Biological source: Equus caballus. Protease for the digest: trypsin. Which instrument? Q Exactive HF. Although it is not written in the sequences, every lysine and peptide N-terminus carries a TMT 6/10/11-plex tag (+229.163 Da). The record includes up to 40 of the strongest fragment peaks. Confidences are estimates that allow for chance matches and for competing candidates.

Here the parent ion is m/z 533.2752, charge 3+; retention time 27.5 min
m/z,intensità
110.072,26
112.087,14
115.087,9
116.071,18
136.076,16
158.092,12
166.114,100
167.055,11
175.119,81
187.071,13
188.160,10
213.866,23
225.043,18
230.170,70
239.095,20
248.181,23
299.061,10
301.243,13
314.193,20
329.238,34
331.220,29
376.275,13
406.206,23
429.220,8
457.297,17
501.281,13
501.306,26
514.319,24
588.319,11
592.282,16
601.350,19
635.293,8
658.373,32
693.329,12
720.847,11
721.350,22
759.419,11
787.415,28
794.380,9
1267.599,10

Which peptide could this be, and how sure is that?
VQGSGETTYDRR
Match confidence: 0.99

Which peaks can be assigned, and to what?
mz,ion
166.114,y2++
175.119,y1
230.170,intact tag
329.238,b1
658.373,b5
331.220,y2
787.415,b6
514.319,b3
406.206,y6++
314.193,y2-NH3
601.350,b4
457.297,b2
592.282,y4-NH3
136.076,immonium Y
112.087,immonium R-NH3
301.243,a1
187.071,internal GE
158.092,y1-NH3
693.329,y5-NH3
759.419,a6
1267.599,b10
794.380,y6-NH3
635.293,y11++
429.220,y3-NH3

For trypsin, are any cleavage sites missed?
The peptide has 1, after R11.